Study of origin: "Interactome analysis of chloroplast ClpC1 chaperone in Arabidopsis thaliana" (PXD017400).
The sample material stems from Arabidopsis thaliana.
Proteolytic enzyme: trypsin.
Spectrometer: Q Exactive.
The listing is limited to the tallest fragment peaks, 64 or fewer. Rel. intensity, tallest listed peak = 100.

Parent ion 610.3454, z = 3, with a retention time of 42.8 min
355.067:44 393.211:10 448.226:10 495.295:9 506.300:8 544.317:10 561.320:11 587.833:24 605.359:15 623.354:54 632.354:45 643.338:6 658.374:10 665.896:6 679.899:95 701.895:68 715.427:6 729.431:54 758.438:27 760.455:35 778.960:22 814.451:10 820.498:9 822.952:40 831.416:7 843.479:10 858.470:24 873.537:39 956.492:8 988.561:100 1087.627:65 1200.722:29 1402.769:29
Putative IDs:
- LAEISDLVDLKAIWSR: 99%
Calculated mass: 1828.0094 Da | Precursor error: +2.7 ppm | Cleavages seen: 13 of 15 | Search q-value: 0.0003 | Precursor neutral mass: 1828.014 Da | Stretches of unproven order: W14-R16
Fragment ions: {"y3": 448.23, "y4": 561.32, "y5": 632.35, "y6": 760.46, "y7": 873.54, "y8": 988.56, "y9": 1087.63, "y9^2": 544.32, "y10": 1200.72, "y11^2": 658.37, "y12": 1402.77, "y12^2": 701.90, "y13^2": 758.44, "y14^2": 822.95, "y15^2": 858.47, "b9": 956.49, "y14-17^2": 814.45}